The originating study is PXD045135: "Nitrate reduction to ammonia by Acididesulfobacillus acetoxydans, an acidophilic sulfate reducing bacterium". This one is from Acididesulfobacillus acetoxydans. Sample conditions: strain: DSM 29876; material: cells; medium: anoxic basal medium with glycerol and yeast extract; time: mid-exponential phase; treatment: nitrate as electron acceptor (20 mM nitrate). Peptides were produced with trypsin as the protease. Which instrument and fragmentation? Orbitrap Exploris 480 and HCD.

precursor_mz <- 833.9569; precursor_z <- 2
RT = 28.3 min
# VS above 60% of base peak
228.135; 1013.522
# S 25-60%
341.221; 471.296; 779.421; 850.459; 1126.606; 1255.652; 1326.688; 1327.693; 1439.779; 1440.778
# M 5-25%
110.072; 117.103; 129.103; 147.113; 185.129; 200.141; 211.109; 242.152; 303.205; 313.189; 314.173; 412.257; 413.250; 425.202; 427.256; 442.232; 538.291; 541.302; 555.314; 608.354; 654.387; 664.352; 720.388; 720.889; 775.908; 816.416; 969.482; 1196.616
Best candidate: VQLAELYAGNHPAGVK, probability 99%
Modifications: none; Error: +9.2 ppm; Bonds covered: 11 of 15; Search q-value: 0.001; Organism: Acididesulfobacillus acetoxydans; Neutral mass: 1665.899 Da; Termini: one end was not made by the enzyme; Order not shown by the fragments: V1-Q2, G9-N10, P12-A13, G14-V15
Assigned peaks: y1 at 147.113; y3 at 303.205; y5 at 471.296; y6 at 608.354; y8 at 779.421; y9 at 850.459; y10 at 1013.522; y11 at 1126.606; y12 at 1255.652; y13 at 1326.688; y14 at 1439.779; y14^2+ at 720.388; b2 at 228.135; b3 at 341.221; b4 at 412.257; b5 at 541.302; b6 at 654.387; b11 at 1196.616; y1-18 at 129.103; y15-17^2+ at 775.908; b2-17 at 211.109; a2 at 200.141; internal-LA at 185.129; internal-QL at 242.152; internal-QLA at 313.189; internal-LAE at 314.173; internal-LAEL at 427.256; internal-QLAE at 442.232; imm H at 110.072; y14^2+ iso1 at 720.889; y13 iso1 at 1327.693; y14 iso1 at 1440.778